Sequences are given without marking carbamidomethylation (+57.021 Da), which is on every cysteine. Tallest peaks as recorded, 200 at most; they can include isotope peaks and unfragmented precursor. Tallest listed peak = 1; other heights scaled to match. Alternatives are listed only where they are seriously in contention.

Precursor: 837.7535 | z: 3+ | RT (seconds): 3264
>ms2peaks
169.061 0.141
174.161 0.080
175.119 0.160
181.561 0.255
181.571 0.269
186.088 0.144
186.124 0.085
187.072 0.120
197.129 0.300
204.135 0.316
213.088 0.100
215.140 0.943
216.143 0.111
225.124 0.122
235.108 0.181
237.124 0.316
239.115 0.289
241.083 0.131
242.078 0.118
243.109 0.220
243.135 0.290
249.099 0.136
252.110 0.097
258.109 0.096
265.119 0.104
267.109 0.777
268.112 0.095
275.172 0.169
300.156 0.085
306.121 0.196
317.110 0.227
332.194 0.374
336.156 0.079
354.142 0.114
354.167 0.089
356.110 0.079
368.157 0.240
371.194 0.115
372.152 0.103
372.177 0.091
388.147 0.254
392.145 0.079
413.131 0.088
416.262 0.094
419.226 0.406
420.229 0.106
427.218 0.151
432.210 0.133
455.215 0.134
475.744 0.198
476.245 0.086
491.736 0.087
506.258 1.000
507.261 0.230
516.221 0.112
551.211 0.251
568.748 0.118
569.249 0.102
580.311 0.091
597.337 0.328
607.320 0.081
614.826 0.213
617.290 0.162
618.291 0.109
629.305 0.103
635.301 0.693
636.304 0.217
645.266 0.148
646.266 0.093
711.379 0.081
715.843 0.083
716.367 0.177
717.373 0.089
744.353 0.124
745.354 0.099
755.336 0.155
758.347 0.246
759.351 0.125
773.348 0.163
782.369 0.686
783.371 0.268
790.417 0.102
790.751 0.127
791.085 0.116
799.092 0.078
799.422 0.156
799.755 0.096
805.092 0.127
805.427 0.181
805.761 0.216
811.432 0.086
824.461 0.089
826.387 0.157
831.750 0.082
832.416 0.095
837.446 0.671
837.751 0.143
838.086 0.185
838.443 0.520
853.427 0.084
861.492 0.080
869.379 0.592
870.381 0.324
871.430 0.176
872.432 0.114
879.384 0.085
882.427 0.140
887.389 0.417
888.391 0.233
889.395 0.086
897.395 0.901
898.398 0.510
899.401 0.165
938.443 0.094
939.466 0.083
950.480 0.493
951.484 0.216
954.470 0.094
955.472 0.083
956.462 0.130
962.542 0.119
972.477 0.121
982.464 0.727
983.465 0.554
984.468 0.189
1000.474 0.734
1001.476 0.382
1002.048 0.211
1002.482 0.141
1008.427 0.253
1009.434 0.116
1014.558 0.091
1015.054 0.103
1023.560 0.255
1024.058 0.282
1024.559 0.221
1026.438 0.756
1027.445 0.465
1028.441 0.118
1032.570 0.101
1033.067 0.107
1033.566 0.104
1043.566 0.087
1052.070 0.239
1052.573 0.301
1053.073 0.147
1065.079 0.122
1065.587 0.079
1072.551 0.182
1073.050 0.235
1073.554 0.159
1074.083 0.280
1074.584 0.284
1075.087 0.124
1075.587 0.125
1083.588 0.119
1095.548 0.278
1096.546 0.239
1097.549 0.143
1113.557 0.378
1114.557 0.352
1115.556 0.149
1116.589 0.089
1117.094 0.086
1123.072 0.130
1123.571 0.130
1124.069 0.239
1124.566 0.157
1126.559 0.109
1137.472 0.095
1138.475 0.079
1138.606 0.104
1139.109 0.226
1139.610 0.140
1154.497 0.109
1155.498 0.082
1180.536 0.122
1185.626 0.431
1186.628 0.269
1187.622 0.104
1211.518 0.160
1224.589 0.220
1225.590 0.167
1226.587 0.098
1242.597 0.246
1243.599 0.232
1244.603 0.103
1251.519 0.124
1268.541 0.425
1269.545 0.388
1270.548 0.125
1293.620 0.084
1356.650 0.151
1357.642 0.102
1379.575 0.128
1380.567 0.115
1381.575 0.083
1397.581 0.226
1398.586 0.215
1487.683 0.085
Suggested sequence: TYAEK(+42.01)ILYGHLDDPHGQDIQR
Posterior probability: 0.99
Chemical formula: C111H167N31O36
Explained intensity: 14%
Observed mass: 2510.239 Da
Stretches of unproven order: T1-Y2, E4-K5, L7-Y8, G16-D18, I19-Q20
Identified fragments:
mz,ion
175.119,y1
416.262,y3
716.367,y6
853.427,y7
427.218,y7^2
950.480,y8
475.744,y8^2
1180.536,y10
1293.620,y11
715.843,y12^2
744.353,y13^2
882.427,y15^2
1124.069,y19^2
265.119,b2
336.156,b3
635.301,b5
617.290,b5-H2O
982.464,b17-NH3^2
237.124,a2
831.750,p-H2O^3
837.751,p^3
476.245,y8^2+i
618.291,b5-H2O+i
636.304,b5+i
717.373,y6+i
838.086,p^3+i
951.484,y8+i
1124.566,y19^2+i

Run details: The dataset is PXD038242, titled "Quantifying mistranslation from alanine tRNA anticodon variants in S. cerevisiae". The specimen is from Saccharomyces cerevisiae. Bead-beating lysis, reduction/alkylation, LysC digestion (or Sulfo-NHS acetylation plus trypsin for Lys variants), C18 stage-tip desalting; C18 nanoLC 95-min gradient, Orbitrap Eclipse data-dependent HCD MS/MS. Conditions of this sample: material: cells; medium: medium lacking leucine and uracil. Digestion enzyme: trypsin. Peptides were fragmented with HCD and the spectra were recorded on Orbitrap Eclipse.